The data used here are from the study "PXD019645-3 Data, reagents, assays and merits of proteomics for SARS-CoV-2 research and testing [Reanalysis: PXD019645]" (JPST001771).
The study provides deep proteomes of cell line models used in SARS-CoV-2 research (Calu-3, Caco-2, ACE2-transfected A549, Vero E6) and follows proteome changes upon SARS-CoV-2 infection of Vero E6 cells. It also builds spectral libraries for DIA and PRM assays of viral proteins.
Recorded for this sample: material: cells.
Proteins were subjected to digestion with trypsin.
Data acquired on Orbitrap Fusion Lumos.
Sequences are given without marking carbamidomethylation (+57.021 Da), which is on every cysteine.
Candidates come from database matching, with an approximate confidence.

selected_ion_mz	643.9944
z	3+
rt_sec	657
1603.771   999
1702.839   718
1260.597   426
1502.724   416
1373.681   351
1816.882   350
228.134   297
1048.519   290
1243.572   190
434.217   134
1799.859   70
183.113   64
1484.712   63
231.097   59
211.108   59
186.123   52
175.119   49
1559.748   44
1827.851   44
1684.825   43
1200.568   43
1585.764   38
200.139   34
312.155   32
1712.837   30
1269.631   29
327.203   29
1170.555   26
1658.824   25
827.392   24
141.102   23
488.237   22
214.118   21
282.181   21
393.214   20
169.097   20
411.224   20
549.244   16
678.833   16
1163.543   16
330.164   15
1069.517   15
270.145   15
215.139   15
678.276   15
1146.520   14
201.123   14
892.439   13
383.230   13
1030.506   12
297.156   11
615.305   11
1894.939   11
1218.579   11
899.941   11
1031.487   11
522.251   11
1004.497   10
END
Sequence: INVTEIPDTLREDQMR
Probability: 0.99
Chemical formula: C80H136N24O29S
Backbone bonds with an ion: 11 of 15
Neutral mass: 1928.961 Da
Peak assignments:
y1 175.119
internal-VT-H2O 183.113
internal-NV-CO 186.123
a2 200.139
internal-VT 201.123
b2-NH3 211.108
internal-NV 214.118
internal-TL 215.139
b2 228.134
internal-TE 231.097
internal-VTE-H2O 312.155
b3 327.203
internal-VTE 330.164
b4-NH3 411.224
y3 434.217
y4 549.244
y11-NH3++ 678.833
y15-H2O++ 899.941
y8-H2O 1030.506
y8-NH3 1031.487
y8 1048.519
y9-NH3 1146.520
y9 1163.543
y10-NH3 1243.572
y10 1260.597
y11 1373.681
y12-H2O 1484.712
y12 1502.724
y13-H2O 1585.764
y13 1603.771
y14-H2O 1684.825
y14 1702.839
y15-NH3 1799.859
y15 1816.882